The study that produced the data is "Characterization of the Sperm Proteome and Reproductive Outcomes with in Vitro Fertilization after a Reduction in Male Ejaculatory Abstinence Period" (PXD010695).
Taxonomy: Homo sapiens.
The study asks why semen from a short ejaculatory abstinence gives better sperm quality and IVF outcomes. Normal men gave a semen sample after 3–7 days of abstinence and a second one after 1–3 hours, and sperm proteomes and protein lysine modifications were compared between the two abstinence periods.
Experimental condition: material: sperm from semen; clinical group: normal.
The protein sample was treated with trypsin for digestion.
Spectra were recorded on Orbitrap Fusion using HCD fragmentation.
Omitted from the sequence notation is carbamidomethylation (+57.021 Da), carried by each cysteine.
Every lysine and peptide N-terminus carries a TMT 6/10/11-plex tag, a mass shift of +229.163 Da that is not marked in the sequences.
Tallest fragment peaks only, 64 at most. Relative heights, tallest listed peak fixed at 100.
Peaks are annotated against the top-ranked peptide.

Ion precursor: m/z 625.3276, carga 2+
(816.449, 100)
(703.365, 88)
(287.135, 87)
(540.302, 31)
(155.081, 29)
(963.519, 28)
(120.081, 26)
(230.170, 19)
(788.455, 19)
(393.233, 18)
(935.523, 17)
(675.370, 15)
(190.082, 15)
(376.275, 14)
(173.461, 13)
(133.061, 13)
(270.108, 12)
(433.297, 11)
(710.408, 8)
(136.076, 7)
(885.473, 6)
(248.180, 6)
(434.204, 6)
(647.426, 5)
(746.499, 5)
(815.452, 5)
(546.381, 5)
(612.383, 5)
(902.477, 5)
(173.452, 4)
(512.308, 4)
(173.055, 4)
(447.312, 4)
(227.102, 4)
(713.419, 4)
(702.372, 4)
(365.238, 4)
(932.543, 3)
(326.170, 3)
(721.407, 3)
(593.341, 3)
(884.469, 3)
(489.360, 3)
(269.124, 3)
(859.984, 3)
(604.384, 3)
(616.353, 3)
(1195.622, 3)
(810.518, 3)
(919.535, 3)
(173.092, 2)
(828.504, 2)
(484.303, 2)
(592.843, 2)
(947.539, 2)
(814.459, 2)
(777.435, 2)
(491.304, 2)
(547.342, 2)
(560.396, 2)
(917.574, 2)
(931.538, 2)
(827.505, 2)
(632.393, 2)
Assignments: 133.06 y(1); 190.08 y(2); 287.14 y(3); 434.20 y(4); 393.23 b(1); 540.30 b(2); 703.37 b(3); 816.45 b(4); 963.52 b(5); 173.06 y(2)-NH3; 269.12 y(3)-H2O; 270.11 y(3)-NH3; 365.24 a(1); 512.31 a(2); 675.37 a(3); 788.46 a(4); 935.52 a(5); 155.08 internal-PG; 120.08 imm. F; 136.08 imm. Y; 230.17 tag ion
Assignment: YFYLFPGN
Confidence in the match: 0.99
Mods: only the fixed ones | Formula: C61[13C]4H85N10[15N]O14 | Monoisotopic mass: 1248.6382 Da | Error: +2.0 ppm | Matched intensity: 76%
Probable second peptide in the scan: ALGYSYLESLLGK [z=3] - 376.28 y(1); 433.30 y(2); 546.38 y(3); 721.41 b(5); 746.50 y(5); 884.47 b(6)